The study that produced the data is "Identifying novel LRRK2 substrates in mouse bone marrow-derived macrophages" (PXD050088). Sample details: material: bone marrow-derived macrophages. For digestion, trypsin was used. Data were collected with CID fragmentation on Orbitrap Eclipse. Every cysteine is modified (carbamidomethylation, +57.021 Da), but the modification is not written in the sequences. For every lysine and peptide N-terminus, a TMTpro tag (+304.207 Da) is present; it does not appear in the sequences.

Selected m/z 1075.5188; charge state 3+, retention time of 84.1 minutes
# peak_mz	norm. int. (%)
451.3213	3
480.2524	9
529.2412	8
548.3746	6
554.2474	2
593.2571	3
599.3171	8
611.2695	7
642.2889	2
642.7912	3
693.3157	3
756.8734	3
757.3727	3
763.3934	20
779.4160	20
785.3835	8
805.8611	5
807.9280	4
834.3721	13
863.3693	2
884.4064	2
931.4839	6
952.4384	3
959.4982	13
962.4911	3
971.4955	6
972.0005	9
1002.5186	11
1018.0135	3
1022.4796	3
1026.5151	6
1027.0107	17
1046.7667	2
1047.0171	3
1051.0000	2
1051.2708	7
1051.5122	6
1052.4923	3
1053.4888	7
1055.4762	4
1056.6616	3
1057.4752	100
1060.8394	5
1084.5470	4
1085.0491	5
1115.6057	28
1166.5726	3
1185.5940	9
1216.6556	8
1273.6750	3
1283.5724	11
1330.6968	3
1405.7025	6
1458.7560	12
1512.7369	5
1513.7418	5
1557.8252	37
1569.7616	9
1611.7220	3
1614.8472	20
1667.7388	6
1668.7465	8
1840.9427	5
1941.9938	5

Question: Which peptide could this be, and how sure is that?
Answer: GQGSEPAAITGGQVGPETPEPPPS(+79.97)PPETR (confidence 99%)

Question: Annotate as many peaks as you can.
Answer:
y(9): 1057.4752
b(14): 1557.8252
b(9): 1115.6057
b(5): 763.3934
b(15): 1614.8472
y(9)-H3PO4: 959.4982
y(15) 2+: 834.3721
b(13): 1458.7560
b(8): 1002.5186
y(11): 1283.5724
y(15)-H3PO4: 1569.7616
y(11)-H3PO4: 1185.5940
y(9)-H3PO4 2+: 480.2524
y(5): 599.3171
y(15) isotope: 1668.7465
b(10): 1216.6556
y(15)-H3PO4 2+: 785.3835
y(9) 2+: 529.2412
y(15): 1667.7388
b(7): 931.4839
y(14) 2+: 805.8611
b(17): 1840.9427
y(14)-H3PO4 isotope: 1513.7418
y(14)-H3PO4: 1512.7369
b(18): 1941.9938
y(20) 2+: 1055.4762
b(12): 1330.6968
b(11): 1273.6750
y(14)-H3PO4 2+ isotope: 757.3727
y(11) 2+ isotope: 642.7912
y(14)-H3PO4 2+: 756.8734
y(7): 863.3693
y(11) 2+: 642.2889
int PETPE: 554.2474

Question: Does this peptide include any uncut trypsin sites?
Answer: No site was missed.